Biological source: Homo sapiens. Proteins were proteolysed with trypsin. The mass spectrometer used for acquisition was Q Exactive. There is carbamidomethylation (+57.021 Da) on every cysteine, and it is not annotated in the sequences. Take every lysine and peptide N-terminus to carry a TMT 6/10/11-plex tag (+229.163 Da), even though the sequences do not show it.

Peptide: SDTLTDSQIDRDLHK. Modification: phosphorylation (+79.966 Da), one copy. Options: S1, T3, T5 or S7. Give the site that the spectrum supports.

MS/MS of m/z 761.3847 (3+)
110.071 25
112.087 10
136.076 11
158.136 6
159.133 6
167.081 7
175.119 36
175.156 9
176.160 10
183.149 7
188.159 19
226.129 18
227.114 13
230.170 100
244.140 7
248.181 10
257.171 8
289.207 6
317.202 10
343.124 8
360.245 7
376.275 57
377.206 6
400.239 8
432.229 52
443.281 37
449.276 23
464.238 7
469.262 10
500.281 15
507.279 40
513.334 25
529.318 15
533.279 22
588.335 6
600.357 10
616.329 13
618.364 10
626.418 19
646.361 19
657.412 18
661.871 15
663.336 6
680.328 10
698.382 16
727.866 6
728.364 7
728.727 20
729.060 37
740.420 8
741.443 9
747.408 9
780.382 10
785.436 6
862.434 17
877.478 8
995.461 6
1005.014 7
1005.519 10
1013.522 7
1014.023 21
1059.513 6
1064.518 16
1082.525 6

So it is S7: SDTLTDS[Phospho]QIDRDLHK. When tested against b_5 at 747.408 and b_6 at 862.434, the placement at S7 holds and the placement at T5 does not. S7 accounts for b_3 at 533.279, b_4 at 646.361 and b_6 at 862.434, which T3 cannot do. Compatible with b_2 at 432.229, b_3 at 533.279 and b_4 at 646.361: S7. Not compatible: S1.

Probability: 99%
Peaks accounted for: 376.275 is y_1, 513.334 is y_2, 257.171 is y_2^2+, 626.418 is y_3, 741.443 is y_4, 449.276 is y_5^2+, 317.202 is b_1, 432.229 is b_2, 533.279 is b_3, 646.361 is b_4, 747.408 is b_5, 862.434 is b_6, 661.871 is y_9-H3PO4^2+, 1059.513 is b_8-H3PO4, 289.207 is a_1, 618.364 is a_4, 728.727 is p-H3PO4^3+, 110.071 is imm. H, 112.087 is imm. R-NH3, 230.170 is whole tag, 729.060 is p-H3PO4^3+ iso1